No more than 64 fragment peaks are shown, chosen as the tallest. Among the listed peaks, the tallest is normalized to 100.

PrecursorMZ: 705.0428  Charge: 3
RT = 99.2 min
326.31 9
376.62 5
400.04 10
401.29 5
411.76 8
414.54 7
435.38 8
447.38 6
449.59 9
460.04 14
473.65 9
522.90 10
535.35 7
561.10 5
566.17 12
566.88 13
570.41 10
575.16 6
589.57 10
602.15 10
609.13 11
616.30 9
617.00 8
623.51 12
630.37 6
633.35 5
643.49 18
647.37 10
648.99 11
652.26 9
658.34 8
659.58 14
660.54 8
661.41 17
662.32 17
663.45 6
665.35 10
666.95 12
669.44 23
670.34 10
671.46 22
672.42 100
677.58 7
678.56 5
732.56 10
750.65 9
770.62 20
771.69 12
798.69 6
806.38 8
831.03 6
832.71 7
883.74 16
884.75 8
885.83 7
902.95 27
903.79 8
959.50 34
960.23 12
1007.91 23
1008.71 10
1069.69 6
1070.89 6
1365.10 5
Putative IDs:
- VPIDTSHFFWLVTYFLK (99%)
Modified residues: none; Elemental formula: C107H149N21O24; Error: -0.9 ppm; Bonds covered: 10 of 16; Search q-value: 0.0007; Taxon: Drosophila melanogaster; Observed mass: 2112.107 Da
Annotated peaks: {"672.42": "b(11)^2 or y(16)^3", "959.50": "y(15)^2", "902.95": "y(14)^2", "1007.91": "y(16)^2", "671.46": "y(5)", "770.62": "y(6)", "883.74": "y(7)", "771.69": "y(6)+i", "609.13": "y(9)^2", "522.90": "b(9)^2", "732.56": "b(7)-18", "570.41": "y(4)", "449.59": "b(8)^2", "750.65": "b(7)", "884.75": "y(7)+i", "535.35": "y(8)^2", "1069.69": "y(8)"}

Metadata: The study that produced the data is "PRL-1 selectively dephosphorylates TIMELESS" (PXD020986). Derived from Drosophila melanogaster. The sample: strain: S2; material: cells, immunoprecipitated gel band. Digest: trypsin. Tandem mass spectra were obtained on LTQ Orbitrap Elite by means of CID fragmentation. The fragment scans are low resolution (about ±0.5 m/z).